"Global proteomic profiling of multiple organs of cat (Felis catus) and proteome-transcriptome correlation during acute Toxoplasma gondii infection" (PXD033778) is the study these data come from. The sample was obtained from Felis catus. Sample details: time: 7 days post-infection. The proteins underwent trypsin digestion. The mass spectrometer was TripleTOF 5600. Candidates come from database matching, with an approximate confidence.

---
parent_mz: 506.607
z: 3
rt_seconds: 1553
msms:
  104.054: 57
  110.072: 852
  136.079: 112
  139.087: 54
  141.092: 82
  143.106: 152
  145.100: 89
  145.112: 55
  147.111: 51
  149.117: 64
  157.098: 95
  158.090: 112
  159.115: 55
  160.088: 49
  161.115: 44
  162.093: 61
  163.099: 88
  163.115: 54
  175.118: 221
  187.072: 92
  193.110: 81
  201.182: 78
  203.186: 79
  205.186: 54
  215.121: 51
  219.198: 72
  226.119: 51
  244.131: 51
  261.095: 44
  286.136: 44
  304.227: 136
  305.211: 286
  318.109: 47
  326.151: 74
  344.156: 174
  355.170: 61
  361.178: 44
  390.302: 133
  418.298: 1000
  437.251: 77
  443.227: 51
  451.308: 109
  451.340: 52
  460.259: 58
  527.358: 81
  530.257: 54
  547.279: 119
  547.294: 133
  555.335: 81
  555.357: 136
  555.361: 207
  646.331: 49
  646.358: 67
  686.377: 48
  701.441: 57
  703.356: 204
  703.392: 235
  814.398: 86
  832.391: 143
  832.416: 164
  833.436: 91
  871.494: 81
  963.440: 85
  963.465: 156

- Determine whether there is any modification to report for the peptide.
  Yes - an iTRAQ 8-plex tag on the N-terminus.

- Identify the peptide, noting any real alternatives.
  [iTRAQ8plex]-LHMEGVSVGER
ID confidence: secure, 99%
Alternative assignments: none

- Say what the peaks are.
  104.054: Imm-M, 110.072: Imm-H, 157.098: int GV, 158.090: y1-NH3, 175.118: y1, 187.072: int EG, 226.119: int GVS-H2O, 244.131: int GVS, 344.156: y3-NH3, 361.178: y3, 390.302: a1, 418.298: b1, 443.227: y4-NH3, 460.259: y4, 527.358: a2, 530.257: y5-NH3, 547.279: y5, 555.357: b2, 646.358: y6, 814.398: y8-H2O, 832.416: y8, 963.465: y9

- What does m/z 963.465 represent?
  The m/z 963.465 peak is y9, meaning the last 9 residues (MEGVSVGER), charge 1+.

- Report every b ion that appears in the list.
  b1 and b2.

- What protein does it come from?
  Tetratricopeptide repeat protein 38 (TTC38, A0ABI8A2Z4), residues 276 to 286.

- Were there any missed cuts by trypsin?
  Count: 0.